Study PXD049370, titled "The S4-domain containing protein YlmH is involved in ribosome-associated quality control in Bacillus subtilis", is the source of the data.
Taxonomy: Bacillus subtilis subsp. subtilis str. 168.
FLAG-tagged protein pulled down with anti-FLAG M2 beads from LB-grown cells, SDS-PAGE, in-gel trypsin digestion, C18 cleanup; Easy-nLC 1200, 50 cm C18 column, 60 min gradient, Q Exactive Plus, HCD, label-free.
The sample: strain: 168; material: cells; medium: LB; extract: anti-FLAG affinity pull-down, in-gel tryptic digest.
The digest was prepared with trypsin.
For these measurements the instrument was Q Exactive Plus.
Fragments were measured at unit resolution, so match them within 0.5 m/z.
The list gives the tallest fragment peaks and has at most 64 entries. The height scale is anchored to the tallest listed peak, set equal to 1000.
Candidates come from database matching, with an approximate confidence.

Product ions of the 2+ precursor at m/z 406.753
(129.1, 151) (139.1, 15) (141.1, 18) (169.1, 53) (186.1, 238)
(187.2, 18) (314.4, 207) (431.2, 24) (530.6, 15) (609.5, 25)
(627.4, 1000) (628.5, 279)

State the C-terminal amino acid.
K, that is, lysine.

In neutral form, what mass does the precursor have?
Neutral mass = 2 × (m/z − 1.00728) = 811.491 Da.

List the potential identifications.
* GKPVVQGK (prob. 99%)

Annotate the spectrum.
129.1 y1-H2O; 169.1 b2-NH3; 186.1 b2; 314.4 y6²⁺; 431.2 y4; 609.5 b6; 627.4 y6; 628.5 y6 13C

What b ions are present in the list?
b2 and b6.